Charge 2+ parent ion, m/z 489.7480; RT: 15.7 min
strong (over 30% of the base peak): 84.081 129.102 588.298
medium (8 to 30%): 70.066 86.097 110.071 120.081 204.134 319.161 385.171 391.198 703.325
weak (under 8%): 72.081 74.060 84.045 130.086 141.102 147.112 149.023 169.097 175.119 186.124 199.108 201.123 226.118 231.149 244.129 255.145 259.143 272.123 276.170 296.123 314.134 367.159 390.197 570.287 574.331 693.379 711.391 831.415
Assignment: FKDPTADGK [99%]
Modified residues: none
Calculated mass: 977.4818 Da
Matched intensity: 78%
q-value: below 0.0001
Protein match: H(+)-transporting two-sector ATPase (A0A3Q0KP48)
Measured neutral mass: 977.481 Da
Assigned peaks: 70.07 -> imm. P, 74.06 -> imm. T, 84.08 -> imm. K-NH3, 120.08 -> imm. F, 129.10 -> y1-H2O, 130.09 -> y1-NH3, 147.11 -> y1, 186.12 -> y2-H2O, 204.13 -> y2, 259.14 -> b2-NH3, 276.17 -> b2, 296.12 -> int. DPT-H2O, 314.13 -> int. DPT, 319.16 -> y3, 385.17 -> int. DPTA, 390.20 -> y4, 391.20 -> b3, 570.29 -> y6-H2O, 588.30 -> y6, 703.33 -> y7, 831.42 -> y8

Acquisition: The sample originates from Schistosoma mansoni. The sample: material: male head; time: adult, 45 days after mouse infection; sex: male. Protein cleavage by trypsin.